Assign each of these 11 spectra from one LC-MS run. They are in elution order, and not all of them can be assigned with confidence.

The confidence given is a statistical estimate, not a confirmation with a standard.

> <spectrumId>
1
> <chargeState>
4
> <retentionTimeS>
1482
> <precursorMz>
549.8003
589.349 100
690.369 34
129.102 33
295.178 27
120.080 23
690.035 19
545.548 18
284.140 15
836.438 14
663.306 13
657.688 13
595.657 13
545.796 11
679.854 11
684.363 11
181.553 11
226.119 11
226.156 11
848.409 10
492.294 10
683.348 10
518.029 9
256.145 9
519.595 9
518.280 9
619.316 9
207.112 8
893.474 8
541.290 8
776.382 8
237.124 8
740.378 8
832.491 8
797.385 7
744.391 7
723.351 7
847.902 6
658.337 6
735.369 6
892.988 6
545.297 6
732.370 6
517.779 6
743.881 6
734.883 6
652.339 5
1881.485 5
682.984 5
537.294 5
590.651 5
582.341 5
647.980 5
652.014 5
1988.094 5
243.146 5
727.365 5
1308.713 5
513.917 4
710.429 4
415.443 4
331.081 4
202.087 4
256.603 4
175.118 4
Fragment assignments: y1 +R 175.118; y4 +GFL 492.294; y5 +P 589.349; y5++ 295.178; y9++ 537.294; y12++ +GNN 679.854; y13++ +Q 743.881; y15++ +GK 836.438; y16++ +L 892.988; y16+++ 595.657; y17+++ +W 657.688; y18+++ +P 690.035; y18++++ 517.779; b2 +KP 226.156; b5 +WLG 582.341; b6 +K 710.429; b12++ 683.348; b13++ +N 740.378; y13-NH3++ 735.369; prec-H2O++++ 545.297; prec-NH3++++ 545.548; int. NK 243.146; int. PW-CO 256.145; int. PW 284.140; immonium F 120.080; y18++++ 13C 518.029; y18++++ 13C2 518.280; prec-NH3++++ 13C 545.796; y18+++ 13C 690.369
Ranked matches:
#1 KPWLGKQGNNNQNKPGFLR - 0.99
Share of listed intensity explained: 61%
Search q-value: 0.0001
Neutral mass: 2195.172 Da
Order taken from the database: G8-N10, N11-Q12, G16-L18

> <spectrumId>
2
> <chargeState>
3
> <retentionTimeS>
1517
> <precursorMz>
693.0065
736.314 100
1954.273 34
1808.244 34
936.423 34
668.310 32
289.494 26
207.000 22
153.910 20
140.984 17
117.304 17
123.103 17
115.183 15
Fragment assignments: y6 736.314; y8 +SI 936.423
Ranked matches:
#1 KLRPISDDSESIEESDTR - 0.60
#2 anything else - 0.40
Neutral mass: 2075.998 Da

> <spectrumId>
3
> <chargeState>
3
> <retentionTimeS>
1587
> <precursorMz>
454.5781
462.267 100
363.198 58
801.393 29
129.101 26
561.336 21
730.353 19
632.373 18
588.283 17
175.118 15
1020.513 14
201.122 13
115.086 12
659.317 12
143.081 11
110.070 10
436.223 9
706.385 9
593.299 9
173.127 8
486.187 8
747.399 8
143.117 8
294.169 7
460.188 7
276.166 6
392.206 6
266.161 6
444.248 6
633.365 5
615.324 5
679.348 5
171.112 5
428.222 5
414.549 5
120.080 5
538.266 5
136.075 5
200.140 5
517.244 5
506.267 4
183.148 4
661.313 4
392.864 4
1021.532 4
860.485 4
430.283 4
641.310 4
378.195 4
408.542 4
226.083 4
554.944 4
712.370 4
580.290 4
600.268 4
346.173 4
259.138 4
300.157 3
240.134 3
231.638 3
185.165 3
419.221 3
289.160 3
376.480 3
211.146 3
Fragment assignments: y1 +R 175.118; y2 +T 276.166; y3 +S 363.198; y4 +V 462.267; y4++ 231.638; y5 +V 561.336; y6 +A 632.373; y7 +D 747.399; y8 +L 860.485; y9 +C[Carbamidomethyl] 1020.513; b2 +AA 143.081; b6 615.324; b7 +D 730.353; b8 +A 801.393; y2-NH3 259.138; y3-NH3 346.173; a2 115.086; int. AV-CO 143.117; int. AV 171.112; int. AK 200.140; int. LDA 300.157; int. C[Carbamidomethyl]LDA 460.188; int. KC[Carbamidomethyl]LD 517.244
Ranked matches:
#1 AAAKC[Carbamidomethyl]LDAVVSTR - 0.99
Share of listed intensity explained: 58%
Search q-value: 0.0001
Neutral mass: 1360.712 Da
Order taken from the database: A3-K4

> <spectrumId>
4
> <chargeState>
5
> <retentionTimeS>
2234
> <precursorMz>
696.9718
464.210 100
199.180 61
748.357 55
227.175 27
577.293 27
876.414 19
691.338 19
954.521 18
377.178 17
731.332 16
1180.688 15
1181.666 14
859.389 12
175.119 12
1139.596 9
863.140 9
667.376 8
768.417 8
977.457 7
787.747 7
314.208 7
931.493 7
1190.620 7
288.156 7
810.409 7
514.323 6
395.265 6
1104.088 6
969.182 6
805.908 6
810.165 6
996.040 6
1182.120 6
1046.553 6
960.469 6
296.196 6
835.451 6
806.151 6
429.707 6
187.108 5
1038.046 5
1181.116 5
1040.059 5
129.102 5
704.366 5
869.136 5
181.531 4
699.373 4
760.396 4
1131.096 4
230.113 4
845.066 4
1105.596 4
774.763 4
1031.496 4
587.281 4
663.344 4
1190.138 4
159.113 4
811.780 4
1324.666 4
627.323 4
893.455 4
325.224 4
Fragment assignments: y1 +R 175.119; y3 +SD 377.178; y4 +S 464.210; y5 +I 577.293; y6 +N 691.338; y7 +G 748.357; y8 +Q 876.414; y9 +T 977.457; b2 +II 227.175; b3 +S 314.208; b5 +VT 514.323; b11 1180.688; b22+++ 811.780; b23+++ +A 835.451; b24+++ +T 869.136; y7-NH3 731.332; y8-NH3 859.389; y8-H2O++ 429.707; b3-H2O 296.196; b4-H2O 395.265; a2 199.180; int. SV-CO 159.113; int. SV 187.108; int. TQ 230.113; int. SVT 288.156; int. PVK 325.224; int. PVKNID 667.376
Ranked matches:
#1 IISVTPVKNIDPVKNKEINSDQATQGNISSDR - 0.90
Share of listed intensity explained: 68%
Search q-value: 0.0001
Neutral mass: 3479.823 Da
Order taken from the database: V4-T5, P6-D11, P12-Q22, S30-D31

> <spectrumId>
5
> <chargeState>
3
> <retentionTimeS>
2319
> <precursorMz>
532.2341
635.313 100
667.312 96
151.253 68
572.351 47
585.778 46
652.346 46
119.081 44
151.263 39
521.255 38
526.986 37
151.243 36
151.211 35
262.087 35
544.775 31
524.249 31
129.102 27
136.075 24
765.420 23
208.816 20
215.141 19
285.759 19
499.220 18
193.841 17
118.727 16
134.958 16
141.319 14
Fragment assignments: y4 524.249; y5 +K 652.346; y6 +L 765.420; y8++ +EM[Oxidation] 521.255; y9++ +E 585.778; y10++ +Y 667.312; b2 +TC[Carbamidomethyl] 262.087; y5-NH3 635.313; immonium Y 136.075
Ranked matches:
#1 TC[Carbamidomethyl]YEEM[Oxidation]LKEGYR - 0.99
Share of listed intensity explained: 47%
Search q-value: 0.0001
Neutral mass: 1593.680 Da
Order taken from the database: T1-C2, E5-M6, E9-R12

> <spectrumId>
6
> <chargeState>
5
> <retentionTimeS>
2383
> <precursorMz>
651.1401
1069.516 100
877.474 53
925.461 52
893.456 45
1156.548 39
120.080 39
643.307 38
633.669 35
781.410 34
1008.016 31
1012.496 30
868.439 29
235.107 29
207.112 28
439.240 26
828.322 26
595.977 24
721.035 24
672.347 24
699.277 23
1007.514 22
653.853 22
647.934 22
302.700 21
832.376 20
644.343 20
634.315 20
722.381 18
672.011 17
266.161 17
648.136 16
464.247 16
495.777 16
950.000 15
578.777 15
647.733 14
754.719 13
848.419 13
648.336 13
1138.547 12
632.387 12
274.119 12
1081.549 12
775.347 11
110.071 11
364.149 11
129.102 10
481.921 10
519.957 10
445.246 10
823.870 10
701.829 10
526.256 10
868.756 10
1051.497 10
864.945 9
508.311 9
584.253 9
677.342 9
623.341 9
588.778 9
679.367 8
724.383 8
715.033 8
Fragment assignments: y4 464.247; y6 +SK 679.367; y8 +PT 877.474; y8++ 439.240; y13++ 653.853; y14++ +H 722.381; y14+++ 481.921; y17++ +GDI 864.945; y18++ +G 893.456; y18+++ 595.977; y19++ +L 950.000; y19+++ 633.669; y20++ +D 1007.514; y20+++ 672.011; y21+++ +F 721.035; b2 +HK 266.161; b6 632.387; b8++ +QE 445.246; b9++ +T 495.777; b12++ +TFD 677.342; b16++ 848.419; prec-NH3^5 647.733; int. TFD 364.149; immonium H 110.071; immonium F 120.080; prec-NH3^5 13C 647.934; prec-NH3^5 13C2 648.136; prec-NH3^5 13C3 648.336; y20+++ 13C 672.347; y20++ 13C 1008.016
Ranked matches:
#1 HKPGIVQETTFDLGGDIHSGTALPTSKSTTR - 0.99
Share of listed intensity explained: 46%
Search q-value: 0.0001
Neutral mass: 3250.664 Da
Order taken from the database: H1-K2, P3-V6, Q7-E8, G15-D16, S19-L23, P24-T25, S26-K27, S28-R31

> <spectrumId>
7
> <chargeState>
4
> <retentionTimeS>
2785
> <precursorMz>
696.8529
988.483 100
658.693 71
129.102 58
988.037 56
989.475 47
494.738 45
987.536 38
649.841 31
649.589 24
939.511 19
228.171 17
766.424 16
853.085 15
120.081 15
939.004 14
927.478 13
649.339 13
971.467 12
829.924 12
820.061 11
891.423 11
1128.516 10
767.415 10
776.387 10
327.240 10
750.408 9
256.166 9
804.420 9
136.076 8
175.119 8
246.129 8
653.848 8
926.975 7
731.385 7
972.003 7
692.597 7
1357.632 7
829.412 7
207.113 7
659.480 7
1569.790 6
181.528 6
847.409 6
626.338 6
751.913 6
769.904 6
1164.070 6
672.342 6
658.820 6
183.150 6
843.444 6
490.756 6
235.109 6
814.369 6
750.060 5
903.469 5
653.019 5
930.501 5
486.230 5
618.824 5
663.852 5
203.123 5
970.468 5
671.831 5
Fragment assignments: y1 +R 175.119; y7 731.385; y8 +C[Carbamidomethyl] 891.423; y9++ +P 494.738; y12++ +SQI 658.820; y15++ +IDL 829.412; y21++ 1164.070; y21+++ 776.387; y22+++ +M 820.061; y23+++ +V 853.085; b2 +VK 228.171; b3 +V 327.240; b8 843.444; b9++ +H 490.756; y9-H2O 970.468; y9-NH3++ 486.230; prec-NH3++++ 692.597; immonium F 120.081
Ranked matches:
#1 VKVMAEANHFIDLSQIPC[Carbamidomethyl]NGKAADR - 0.90
Share of listed intensity explained: 21%
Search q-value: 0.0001
Neutral mass: 2783.382 Da
Order taken from the database: V1-K2, A5-N8, I11-L13, S14-I16, N19-D24

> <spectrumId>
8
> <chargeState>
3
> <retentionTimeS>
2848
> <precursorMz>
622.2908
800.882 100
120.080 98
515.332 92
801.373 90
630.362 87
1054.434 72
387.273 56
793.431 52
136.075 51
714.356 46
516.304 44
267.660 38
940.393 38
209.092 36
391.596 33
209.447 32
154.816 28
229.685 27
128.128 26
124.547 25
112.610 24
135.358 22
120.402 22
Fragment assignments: y3 +LVR 387.273; y4 +Q 515.332; y5 +D 630.362; y6 +Y 793.431; b2-H2O 209.092; b8-H2O 940.393; b9-H2O 1054.434; immonium F 120.080; immonium Y 136.075
Ranked matches:
#1 EPFFHGQDNYDQLVR - 0.90
Share of listed intensity explained: 51%
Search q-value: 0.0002
Neutral mass: 1863.851 Da
Order taken from the database: E1-N9, L13-R15

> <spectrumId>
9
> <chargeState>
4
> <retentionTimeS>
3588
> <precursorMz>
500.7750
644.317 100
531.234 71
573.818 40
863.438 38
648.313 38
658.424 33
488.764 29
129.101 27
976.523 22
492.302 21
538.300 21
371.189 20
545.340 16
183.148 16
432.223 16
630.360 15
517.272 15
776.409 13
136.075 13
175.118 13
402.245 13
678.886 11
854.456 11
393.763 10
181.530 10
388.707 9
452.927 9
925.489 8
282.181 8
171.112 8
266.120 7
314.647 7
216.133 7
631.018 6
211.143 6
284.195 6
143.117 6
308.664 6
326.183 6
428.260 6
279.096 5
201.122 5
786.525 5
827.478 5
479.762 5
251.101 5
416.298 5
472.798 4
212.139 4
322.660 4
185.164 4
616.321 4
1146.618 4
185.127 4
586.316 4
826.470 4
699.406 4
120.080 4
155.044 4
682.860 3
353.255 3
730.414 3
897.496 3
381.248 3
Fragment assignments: y1 +R 175.118; y3 +IN 402.245; y4 +D 517.272; y5 +M 648.313; y6 +K 776.409; y6++ 388.707; y7 +S 863.438; y7++ 432.223; y8 +L 976.523; y8++ 488.764; y8+++ 326.183; y9++ +V 538.300; y10 +A 1146.618; y10++ 573.818; y11++ +L 630.360; y12++ +P 678.886; y12+++ 452.927; b4 531.234; b4++ 266.120; b5 +L 644.317; b5++ 322.660; b6++ +P 371.189; b7 +L 854.456; b8 +A 925.489; y8-H2O++ 479.762; a5 616.321; a8 897.496; int. AV-CO 143.117; int. AV 171.112; int. LP-CO 183.148; int. LA 185.127; int. LS 201.122; int. LP 211.143; int. SK 216.133; int. PLA 282.181; int. LAV 284.195; int. PLAV 381.248
Ranked matches:
#1 C[Carbamidomethyl]RVDLPLAVLSKMDINR - 0.99
Share of listed intensity explained: 74%
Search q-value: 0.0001
Neutral mass: 1999.071 Da
Order taken from the database: C1-D4, I15-N16

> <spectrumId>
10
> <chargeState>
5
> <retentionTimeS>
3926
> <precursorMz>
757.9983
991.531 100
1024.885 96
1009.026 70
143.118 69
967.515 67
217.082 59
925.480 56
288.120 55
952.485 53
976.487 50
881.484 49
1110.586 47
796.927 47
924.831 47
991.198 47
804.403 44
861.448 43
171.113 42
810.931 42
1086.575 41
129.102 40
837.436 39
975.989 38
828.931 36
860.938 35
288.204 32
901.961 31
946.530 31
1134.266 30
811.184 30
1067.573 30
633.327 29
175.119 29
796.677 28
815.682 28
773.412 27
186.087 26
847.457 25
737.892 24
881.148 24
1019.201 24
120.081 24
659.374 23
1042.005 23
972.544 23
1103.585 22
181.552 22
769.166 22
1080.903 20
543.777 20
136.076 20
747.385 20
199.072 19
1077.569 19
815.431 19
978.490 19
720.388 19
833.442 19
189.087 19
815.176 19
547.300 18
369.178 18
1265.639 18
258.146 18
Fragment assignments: y1 +R 175.119; y2 +L 288.204; y5 +LEE 659.374; y8 +NAK 972.544; y9 +M 1103.585; y12++ +NEK 737.892; y13++ +A 773.412; y14++ +Q 837.436; y15++ +E 901.961; y16++ +T 952.485; y17++ +L 1009.026; y22+++ 881.148; y23+++ +M 924.831; y24+++ +Q 967.515; y25+++ +A 991.198; y26+++ +T 1024.885; y27+++ +Q 1067.573; y28+++ +G 1086.575; b2 +GL 171.113; b3 +S 258.146; b16++ 828.931; b30+++ 1080.903; y9-NH3++ 543.777; b4-H2O 369.178; a2 143.118; int. GQ 186.087; int. SE-CO 189.087; int. SE-H2O 199.072; int. SE 217.082; int. SEA 288.120; y22+++ 13C 881.484; y25+++ 13C 991.531
Ranked matches:
#1 GLSEAAGQTAQMLERIILTEQANEKMNAKLEELR - 0.99
Share of listed intensity explained: 57%
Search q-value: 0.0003
Neutral mass: 3784.955 Da
Order taken from the database: G1-L2, E4-A6, L13-I16, N23-K25, N27-K29

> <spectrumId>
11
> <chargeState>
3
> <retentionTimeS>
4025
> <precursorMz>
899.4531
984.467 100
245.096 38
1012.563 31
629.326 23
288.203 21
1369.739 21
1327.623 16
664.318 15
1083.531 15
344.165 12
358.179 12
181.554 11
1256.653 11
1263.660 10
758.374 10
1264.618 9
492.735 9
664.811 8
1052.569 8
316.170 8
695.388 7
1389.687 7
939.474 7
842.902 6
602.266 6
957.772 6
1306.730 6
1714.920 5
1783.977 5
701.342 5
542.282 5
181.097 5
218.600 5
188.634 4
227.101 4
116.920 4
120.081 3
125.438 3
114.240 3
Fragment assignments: y2 +LR 288.203; y5 +PED 629.326; y6 +E 758.374; y8 +PE 984.467; y8++ 492.735; y9 +V 1083.531; y11 +PM[Oxidation] 1327.623; y11++ 664.318; y14++ +PM[Oxidation]L 842.902; b9 1012.563; b11 +PM[Oxidation] 1256.653; b12 +L 1369.739; int. PE 227.101; int. PM[Oxidation] 245.096; int. PM[Oxidation]V 344.165; int. LPM[Oxidation] 358.179; int. PM[Oxidation]LPM[Oxidation] 602.266; int. PLSHFL 695.388; int. PM[Oxidation]LPM[Oxidation]V 701.342; immonium F 120.081
Ranked matches:
#1 GFLPLSHFLPM[Oxidation]LPM[Oxidation]VPEEPEDLR - 0.90
Share of listed intensity explained: 76%
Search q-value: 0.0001
Neutral mass: 2695.337 Da
Order taken from the database: G1-L9, P10-M11, P13-M14, P16-E17, P19-D21, L22-R23

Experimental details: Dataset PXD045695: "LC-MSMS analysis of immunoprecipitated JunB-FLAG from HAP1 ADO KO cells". Biological source: Homo sapiens. Experimental condition: strain: HAP1; material: cells; genotype: ADO knockout, transfected with JUNB-FLAG plasmid; health: chronic myelogenous leukemia derived cell line; treatment: non-targeting control siRNA; dose: 25 nM siRNA; medium: IMDM; extract: JUNB-FLAG immunoprecipitation (Flag-Trap), Arg-C digest. The peptide ions were fragmented by HCD; the mass spectrometer was Orbitrap Eclipse.